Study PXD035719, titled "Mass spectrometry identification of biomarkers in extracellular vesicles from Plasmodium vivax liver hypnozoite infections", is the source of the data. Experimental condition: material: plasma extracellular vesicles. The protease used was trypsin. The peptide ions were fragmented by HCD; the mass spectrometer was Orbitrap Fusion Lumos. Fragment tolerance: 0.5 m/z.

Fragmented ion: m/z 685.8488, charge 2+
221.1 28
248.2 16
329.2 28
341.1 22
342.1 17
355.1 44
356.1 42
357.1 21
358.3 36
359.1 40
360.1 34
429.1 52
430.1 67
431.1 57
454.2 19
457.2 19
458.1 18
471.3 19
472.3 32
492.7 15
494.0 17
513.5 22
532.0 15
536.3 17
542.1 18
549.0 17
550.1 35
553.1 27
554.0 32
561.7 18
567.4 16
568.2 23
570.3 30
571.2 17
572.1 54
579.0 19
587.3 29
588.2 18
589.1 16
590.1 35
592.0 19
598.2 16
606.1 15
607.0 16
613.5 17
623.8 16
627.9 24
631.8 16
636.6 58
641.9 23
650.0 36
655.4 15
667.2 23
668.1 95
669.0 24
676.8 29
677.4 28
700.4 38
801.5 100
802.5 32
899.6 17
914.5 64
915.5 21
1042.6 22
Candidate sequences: {"VN(+0.98)NQLTLDSHTK": "more likely than not", "VNN(+0.98)QLTLDSHTK": "less likely"}
Fragment ions for the leading candidate:
801.5: y7
914.5: y8
636.6: y11++
700.4: y6
802.5: y7 13C
472.3: y4
570.3: b5
587.3: y5
676.8: precursor-H2O++
329.2: b3
1042.6: y9
915.5: y8 13C
457.2: b4
579.0: y10++
899.6: b8
248.2: y2